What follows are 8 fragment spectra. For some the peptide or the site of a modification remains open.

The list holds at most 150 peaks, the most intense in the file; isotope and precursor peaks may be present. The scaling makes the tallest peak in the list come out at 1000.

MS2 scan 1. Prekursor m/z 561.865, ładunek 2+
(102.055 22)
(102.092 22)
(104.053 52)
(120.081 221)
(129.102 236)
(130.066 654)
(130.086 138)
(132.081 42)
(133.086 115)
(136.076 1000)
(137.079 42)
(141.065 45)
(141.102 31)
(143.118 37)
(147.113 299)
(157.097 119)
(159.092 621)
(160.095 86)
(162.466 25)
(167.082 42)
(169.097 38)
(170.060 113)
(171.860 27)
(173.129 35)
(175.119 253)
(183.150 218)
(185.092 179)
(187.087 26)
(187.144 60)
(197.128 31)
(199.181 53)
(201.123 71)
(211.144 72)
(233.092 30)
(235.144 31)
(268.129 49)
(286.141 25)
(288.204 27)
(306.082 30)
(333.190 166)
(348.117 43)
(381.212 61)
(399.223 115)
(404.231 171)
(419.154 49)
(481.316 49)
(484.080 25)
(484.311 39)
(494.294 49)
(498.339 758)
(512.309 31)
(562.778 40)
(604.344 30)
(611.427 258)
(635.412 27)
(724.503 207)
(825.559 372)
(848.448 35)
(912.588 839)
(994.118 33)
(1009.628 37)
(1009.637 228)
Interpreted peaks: 157.097 [PS-CO internal]; 167.082 [PS-H2O internal]; 175.119 [y1+]; 183.150 [a2+]; 185.092 [PS internal]; 211.144 [b2+]; 268.129 [PST-H2O internal]; 286.141 [PST internal]; 288.204 [y2+]; 381.212 [b4-H2O+]; 399.223 [b4+]; 481.316 [y4-NH3+]; 484.311 [a5+]; 494.294 [b5-H2O+]; 498.339 [y4+]; 512.309 [b5+]; 611.427 [y5+]; 724.503 [y6+]; 825.559 [y7+]; 912.588 [y8+]; 1009.637 [y9+]
Likeliest peptide: LPSTLIPLLR
Confidence: 99%
Protein match: non-specific serine/threonine protein kinase (Tb11.01.0930, Q384A9); Organism: Trypanosoma brucei; Precursor neutral mass: 1121.715 Da

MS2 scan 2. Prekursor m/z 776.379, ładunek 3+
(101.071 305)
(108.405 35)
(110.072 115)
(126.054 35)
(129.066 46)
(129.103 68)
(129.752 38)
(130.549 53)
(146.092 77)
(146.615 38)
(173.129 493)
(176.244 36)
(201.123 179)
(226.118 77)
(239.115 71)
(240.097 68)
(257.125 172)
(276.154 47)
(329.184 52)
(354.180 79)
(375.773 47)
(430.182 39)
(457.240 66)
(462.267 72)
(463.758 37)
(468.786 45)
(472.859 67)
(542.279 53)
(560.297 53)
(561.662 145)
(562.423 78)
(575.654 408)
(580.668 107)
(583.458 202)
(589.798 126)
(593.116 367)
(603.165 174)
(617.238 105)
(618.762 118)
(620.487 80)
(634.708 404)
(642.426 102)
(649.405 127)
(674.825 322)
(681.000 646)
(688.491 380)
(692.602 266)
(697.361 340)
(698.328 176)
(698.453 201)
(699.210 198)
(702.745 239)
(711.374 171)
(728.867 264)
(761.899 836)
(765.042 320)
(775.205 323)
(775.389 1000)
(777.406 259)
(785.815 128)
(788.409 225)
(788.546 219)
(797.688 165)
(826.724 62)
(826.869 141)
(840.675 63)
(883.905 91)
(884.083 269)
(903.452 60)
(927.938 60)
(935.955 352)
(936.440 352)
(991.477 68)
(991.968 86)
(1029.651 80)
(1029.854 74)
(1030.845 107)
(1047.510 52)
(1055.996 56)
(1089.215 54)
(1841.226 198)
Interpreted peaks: 101.071 [imm Q]; 129.103 [y1-H2O+]; 173.129 [a2+]; 201.123 [b2+]; 276.154 [y2+]; 329.184 [b3+]; 457.240 [b4+]; 560.297 [y5+]; 903.452 [y9+]; 935.955 [y17++]; 991.477 [y18-NH3++]
Likeliest peptide: SLQQPQQQKDQDNAGTNAVEK
Confidence: 90%
Protein match: ATP-dependent RNA helicase, putative (Tb04.1D20.850, Q57XZ3); Organism: Trypanosoma brucei; Precursor neutral mass: 2326.115 Da

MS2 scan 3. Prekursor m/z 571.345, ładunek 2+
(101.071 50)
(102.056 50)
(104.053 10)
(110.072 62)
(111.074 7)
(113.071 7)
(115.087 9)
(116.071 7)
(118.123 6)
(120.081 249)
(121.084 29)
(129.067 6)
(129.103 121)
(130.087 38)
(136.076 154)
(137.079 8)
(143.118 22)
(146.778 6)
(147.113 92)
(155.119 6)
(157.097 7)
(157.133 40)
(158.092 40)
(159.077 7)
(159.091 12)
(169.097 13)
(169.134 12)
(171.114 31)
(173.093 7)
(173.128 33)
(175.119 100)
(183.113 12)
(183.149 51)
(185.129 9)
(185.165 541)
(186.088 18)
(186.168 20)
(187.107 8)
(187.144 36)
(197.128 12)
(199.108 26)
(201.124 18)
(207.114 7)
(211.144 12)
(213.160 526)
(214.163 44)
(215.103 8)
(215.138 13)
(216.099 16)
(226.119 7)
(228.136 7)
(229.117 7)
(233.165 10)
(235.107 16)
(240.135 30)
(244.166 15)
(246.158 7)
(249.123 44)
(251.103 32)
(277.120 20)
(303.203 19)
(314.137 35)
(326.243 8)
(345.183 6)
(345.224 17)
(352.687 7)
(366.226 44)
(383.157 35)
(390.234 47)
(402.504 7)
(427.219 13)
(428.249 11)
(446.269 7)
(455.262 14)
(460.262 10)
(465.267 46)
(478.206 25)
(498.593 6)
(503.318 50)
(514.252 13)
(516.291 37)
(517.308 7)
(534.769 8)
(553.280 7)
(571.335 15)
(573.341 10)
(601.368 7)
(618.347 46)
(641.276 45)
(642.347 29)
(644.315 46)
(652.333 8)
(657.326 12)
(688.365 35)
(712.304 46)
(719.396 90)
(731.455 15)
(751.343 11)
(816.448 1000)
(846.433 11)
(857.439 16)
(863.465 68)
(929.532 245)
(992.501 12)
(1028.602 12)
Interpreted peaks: 104.053 [imm M]; 143.118 [AV-CO internal]; 158.092 [y1-NH3+]; 171.114 [AV internal]; 175.119 [y1+]; 183.149 [IP-CO internal]; 185.165 [a2+]; 186.168 [a2+ 13C]; 211.144 [IP internal]; 213.160 [b2+]; 214.163 [b2+ 13C]; 228.136 [NL internal]; 326.243 [b3+]; 345.224 [y3+]; 465.267 [y8++]; 719.396 [y6+]; 816.448 [y7+]; 929.532 [y8+]; 1028.602 [y9+]
Likeliest peptide: LVIPNLM(+15.99)AVR
Confidence: 90%
Protein match: MORN repeat-containing protein 3 (Tb10.61.2100, Q388E6); Organism: Trypanosoma brucei; Precursor neutral mass: 1140.675 Da

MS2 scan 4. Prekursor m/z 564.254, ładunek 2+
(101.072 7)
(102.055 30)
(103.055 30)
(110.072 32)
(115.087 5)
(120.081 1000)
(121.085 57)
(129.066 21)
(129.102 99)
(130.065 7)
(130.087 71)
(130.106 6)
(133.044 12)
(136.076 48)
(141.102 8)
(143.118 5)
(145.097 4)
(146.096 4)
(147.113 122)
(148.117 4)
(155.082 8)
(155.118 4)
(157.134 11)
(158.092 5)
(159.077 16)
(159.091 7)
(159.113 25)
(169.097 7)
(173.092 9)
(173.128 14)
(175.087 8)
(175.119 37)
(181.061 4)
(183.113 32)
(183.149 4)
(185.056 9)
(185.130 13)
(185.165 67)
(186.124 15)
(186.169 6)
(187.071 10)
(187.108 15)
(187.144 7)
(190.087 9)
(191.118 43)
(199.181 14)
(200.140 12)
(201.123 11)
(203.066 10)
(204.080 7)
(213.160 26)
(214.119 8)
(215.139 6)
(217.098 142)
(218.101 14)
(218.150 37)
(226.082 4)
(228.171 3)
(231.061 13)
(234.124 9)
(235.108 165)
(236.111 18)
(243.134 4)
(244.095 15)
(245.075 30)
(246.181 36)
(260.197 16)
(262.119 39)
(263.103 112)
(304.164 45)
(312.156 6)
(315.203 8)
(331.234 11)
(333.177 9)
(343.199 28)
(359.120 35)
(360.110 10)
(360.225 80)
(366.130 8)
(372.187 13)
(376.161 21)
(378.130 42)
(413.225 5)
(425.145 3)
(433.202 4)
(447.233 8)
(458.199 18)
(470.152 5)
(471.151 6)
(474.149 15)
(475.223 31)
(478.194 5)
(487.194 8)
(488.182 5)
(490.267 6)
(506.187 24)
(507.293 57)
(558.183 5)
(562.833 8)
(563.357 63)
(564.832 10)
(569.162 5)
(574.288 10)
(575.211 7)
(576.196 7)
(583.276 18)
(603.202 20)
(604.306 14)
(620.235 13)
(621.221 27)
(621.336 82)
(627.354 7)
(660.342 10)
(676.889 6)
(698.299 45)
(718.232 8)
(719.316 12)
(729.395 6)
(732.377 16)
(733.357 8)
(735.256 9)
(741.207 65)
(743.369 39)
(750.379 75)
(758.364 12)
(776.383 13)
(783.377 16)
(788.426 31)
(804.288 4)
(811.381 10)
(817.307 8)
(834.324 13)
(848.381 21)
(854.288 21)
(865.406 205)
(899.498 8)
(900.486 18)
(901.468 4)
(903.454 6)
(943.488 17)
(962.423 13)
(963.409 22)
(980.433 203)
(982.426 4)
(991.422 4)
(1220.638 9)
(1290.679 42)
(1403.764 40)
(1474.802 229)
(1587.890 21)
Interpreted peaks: 102.055 [imm E]; 120.081 [imm F]; 121.085 [imm F 13C]; 129.102 [y1-H2O+]; 130.087 [y1-NH3+]; 130.106 [y1-H2O+ 13C]; 147.113 [y1+]; 148.117 [y1+ 13C]; 186.124 [NV-CO internal]; 203.066 [DD-CO internal]; 214.119 [NV internal]; 226.082 [EN-H2O internal]; 228.171 [y2-H2O+]; 231.061 [DD internal]; 234.124 [NF-CO internal]; 235.108 [a2+]; 236.111 [a2+ 13C]; 244.095 [EN internal]; 245.075 [DE internal]; 246.181 [y2+]; 262.119 [NF internal]; 263.103 [b2+]; 343.199 [y3-NH3+]; 359.120 [DEN internal]; 360.225 [y3+]; 376.161 [NFN internal]; 378.130 [b3+]; 433.202 [y7++]; 474.149 [DDEN internal]; 490.267 [y4-NH3+]; 506.187 [DENF internal]; 507.293 [y4+]; 603.202 [b5-H2O+]; 604.306 [y5-NH3+]; 621.221 [b5+]; 621.336 [y5+]; 733.357 [y6-NH3+]; 750.379 [y6+]; 848.381 [y7-NH3+]; 865.406 [y7+]; 962.423 [y8-H2O+]; 963.409 [y8-NH3+]; 980.433 [y8+]
Likeliest peptide: FDDENFNVK
Confidence: 99%
Protein match: Peptidyl-prolyl cis-trans isomerase (Tb07.26A24.370, Q57X93); Organism: Trypanosoma brucei; Precursor neutral mass: 1126.493 Da

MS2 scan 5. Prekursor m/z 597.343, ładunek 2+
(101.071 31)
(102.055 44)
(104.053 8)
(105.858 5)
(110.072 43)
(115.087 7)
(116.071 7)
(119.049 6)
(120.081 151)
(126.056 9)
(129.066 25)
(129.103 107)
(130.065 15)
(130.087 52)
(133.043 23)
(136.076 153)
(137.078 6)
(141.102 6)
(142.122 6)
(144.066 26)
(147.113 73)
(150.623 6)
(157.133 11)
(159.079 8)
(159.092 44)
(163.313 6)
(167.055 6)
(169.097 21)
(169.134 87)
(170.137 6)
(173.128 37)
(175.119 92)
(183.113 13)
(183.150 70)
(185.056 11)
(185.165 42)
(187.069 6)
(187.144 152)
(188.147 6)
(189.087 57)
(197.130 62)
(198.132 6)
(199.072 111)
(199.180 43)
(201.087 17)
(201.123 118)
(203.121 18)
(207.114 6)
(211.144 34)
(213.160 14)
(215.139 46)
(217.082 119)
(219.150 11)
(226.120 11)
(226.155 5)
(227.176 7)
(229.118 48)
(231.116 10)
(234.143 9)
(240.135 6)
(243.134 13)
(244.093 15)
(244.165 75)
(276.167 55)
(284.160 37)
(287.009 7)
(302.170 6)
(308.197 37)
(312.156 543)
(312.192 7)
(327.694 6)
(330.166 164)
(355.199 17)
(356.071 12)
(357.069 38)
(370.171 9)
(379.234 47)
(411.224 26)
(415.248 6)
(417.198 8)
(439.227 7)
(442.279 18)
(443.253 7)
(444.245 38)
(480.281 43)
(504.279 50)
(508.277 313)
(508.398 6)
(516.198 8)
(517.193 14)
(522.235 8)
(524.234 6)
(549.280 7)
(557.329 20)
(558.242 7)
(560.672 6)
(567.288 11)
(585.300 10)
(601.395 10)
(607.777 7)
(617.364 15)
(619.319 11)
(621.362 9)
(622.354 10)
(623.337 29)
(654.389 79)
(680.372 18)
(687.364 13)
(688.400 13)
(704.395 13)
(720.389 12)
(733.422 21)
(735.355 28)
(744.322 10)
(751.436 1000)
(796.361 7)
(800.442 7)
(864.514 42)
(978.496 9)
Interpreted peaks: 102.055 [imm E]; 129.103 [y1-H2O+]; 130.087 [y1-NH3+]; 147.113 [y1+]; 183.150 [LP-CO internal]; 187.144 [TL-CO internal]; 188.147 [TL-CO internal 13C]; 189.087 [a2+]; 197.130 [TL-H2O internal]; 198.132 [TL-H2O internal 13C]; 199.072 [b2-H2O+]; 199.180 [LL-CO internal]; 201.087 [AE internal]; 211.144 [LP internal]; 215.139 [TL internal]; 217.082 [b2+]; 226.155 [y2-H2O+]; 227.176 [LL internal]; 244.165 [y2+]; 302.170 [a3+]; 308.197 [LPP internal]; 312.156 [b3-H2O+]; 327.694 [y6++]; 330.166 [b3+]; 355.199 [y3-H2O+]; 379.234 [PPIA internal]; 411.224 [PIAE internal]; 443.253 [b4+]; 444.245 [y4+]; 508.277 [PPIAE internal]; 557.329 [y5+]; 654.389 [y6+]; 733.422 [y7-H2O+]; 751.436 [y7+]; 864.514 [y8+]
Likeliest peptide: DTLLPPIAEPK
Confidence: 99%
Protein match: EF-hand domain-containing protein (Tb03.28C22.770, Q57WB1); Organism: Trypanosoma brucei; Precursor neutral mass: 1192.671 Da

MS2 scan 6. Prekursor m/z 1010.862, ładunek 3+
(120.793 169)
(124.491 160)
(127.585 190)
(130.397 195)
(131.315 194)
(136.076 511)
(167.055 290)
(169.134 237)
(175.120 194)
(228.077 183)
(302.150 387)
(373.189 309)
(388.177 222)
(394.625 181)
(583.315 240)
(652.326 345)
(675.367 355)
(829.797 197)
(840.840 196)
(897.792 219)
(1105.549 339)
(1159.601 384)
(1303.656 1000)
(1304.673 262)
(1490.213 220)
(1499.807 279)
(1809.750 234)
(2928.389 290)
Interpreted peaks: 136.076 [imm Y]; 175.120 [y1+]; 302.150 [PFG internal]; 373.189 [C(+57.02)VL internal]; 652.326 [y12++]; 675.367 [y6+]; 1105.549 [y10+]; 1159.601 [b10+]; 1303.656 [y12+]; 1499.807 [y14+]
Likeliest peptide: EPFLIEPLGYPFGAPVPTETTVGAC(+57.02)VLR
Confidence: 60%
Other candidates: none of these 40%
Precursor neutral mass: 3029.564 Da

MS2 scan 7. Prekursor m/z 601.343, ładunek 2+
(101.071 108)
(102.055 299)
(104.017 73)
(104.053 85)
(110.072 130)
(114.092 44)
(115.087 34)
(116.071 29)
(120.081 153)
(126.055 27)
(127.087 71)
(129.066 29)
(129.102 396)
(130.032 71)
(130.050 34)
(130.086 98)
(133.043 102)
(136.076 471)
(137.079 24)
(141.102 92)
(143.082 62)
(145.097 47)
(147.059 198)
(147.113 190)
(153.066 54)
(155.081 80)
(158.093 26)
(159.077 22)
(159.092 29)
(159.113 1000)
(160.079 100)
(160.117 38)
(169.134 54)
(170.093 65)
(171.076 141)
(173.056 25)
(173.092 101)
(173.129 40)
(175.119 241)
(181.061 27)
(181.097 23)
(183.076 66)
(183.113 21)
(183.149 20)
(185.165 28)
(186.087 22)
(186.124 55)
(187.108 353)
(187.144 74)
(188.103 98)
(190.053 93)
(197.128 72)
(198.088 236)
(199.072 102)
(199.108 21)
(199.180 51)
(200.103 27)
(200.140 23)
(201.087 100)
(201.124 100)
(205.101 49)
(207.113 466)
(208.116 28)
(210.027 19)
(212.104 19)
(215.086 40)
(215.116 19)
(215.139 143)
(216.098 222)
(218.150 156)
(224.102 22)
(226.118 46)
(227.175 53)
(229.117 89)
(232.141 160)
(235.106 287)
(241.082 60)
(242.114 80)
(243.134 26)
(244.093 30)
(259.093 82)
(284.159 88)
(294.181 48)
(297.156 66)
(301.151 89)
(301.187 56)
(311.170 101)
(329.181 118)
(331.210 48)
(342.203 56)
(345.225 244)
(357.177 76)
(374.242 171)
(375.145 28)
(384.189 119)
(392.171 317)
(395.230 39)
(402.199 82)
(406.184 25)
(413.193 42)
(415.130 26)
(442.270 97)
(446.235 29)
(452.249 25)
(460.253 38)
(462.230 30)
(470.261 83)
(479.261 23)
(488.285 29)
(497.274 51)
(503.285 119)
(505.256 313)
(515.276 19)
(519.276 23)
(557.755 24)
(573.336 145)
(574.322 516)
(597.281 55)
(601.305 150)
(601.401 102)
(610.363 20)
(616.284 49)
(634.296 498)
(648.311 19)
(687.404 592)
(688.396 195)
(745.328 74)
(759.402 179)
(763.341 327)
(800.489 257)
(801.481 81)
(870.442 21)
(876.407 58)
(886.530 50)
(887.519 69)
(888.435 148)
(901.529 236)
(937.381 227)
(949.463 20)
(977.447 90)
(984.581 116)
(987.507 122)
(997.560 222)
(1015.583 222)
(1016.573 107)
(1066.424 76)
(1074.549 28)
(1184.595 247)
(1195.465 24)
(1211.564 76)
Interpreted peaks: 102.055 [imm E]; 129.102 [y1-H2O+]; 130.086 [y1-NH3+]; 147.113 [y1+]; 159.113 [a2+]; 160.117 [a2+ 13C]; 187.108 [b2+]; 200.140 [y2-H2O+]; 201.124 [y2-NH3+]; 218.150 [y2+]; 301.151 [b3+]; 311.170 [NTL-H2O internal]; 329.181 [NTL internal]; 357.177 [AEGV internal]; 374.242 [y4+]; 384.189 [b4-H2O+]; 402.199 [b4+]; 442.270 [y9-H2O++]; 497.274 [b5-H2O+]; 503.285 [y5+]; 574.322 [y6+]; 610.363 [b6-H2O+]; 687.404 [y7+]; 800.489 [y8+]; 901.529 [y9+]; 1015.583 [y10+]
Likeliest peptide: SVNTLIAEGVAK
Confidence: 99%
Protein match: 60S acidic ribosomal protein, putative (Tb09.160.4200, Q38EY6); Organism: Trypanosoma brucei; Precursor neutral mass: 1200.671 Da

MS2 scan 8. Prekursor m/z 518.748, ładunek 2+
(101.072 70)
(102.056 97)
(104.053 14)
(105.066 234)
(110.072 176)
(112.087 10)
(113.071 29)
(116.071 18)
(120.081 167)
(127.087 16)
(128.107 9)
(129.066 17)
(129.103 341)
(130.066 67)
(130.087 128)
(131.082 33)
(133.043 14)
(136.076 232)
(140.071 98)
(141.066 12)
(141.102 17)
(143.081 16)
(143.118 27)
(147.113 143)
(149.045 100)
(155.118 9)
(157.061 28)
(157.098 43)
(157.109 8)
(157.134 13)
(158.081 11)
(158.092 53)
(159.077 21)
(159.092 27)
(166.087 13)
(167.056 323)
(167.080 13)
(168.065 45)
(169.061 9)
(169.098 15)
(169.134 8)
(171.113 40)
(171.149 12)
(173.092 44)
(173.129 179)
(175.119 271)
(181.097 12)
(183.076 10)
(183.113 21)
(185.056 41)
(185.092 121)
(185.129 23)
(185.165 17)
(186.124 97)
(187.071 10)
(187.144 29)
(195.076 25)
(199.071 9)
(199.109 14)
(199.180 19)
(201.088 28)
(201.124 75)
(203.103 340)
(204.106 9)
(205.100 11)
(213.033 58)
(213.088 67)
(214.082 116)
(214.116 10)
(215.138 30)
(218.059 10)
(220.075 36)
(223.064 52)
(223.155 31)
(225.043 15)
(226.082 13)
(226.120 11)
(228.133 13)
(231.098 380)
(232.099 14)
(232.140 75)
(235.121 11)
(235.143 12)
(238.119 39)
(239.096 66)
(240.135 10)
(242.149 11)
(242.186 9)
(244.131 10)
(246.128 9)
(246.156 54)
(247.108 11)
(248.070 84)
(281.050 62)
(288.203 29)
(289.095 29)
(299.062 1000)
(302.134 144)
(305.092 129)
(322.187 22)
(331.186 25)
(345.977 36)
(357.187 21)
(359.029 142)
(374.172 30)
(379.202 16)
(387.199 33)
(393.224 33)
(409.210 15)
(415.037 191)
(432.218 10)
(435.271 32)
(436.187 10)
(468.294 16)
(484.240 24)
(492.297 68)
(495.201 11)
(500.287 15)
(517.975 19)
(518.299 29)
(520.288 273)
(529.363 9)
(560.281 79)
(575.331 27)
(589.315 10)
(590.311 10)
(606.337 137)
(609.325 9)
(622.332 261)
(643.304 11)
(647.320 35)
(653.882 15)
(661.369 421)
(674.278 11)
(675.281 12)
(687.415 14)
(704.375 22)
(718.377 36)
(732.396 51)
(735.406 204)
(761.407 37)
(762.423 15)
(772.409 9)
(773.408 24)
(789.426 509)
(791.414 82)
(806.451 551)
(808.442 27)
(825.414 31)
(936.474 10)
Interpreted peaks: 102.056 [imm E]; 112.087 [imm R-NH3]; 120.081 [imm F]; 133.043 [imm C(cam)]; 157.109 [y1-H2O+]; 158.092 [y1-NH3+]; 175.119 [y1+]; 220.075 [a2+]; 248.070 [b2+]; 288.203 [y2+]; 305.092 [b3+]; 331.186 [y5++]; 435.271 [y3+]; 661.369 [y5+]; 789.426 [y7+]
Likeliest peptide: SC(+57.02)GAPEFLR
Confidence: 99%
Precursor neutral mass: 1035.481 Da

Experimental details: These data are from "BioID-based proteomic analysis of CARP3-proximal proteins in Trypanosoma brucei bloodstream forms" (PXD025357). Species of origin: Trypanosoma brucei. The protein sample was treated with trypsin for digestion. Instrument used: Q Exactive. Multiply charged fragments may be listed at their singly charged m/z, since the data were charge-deconvoluted.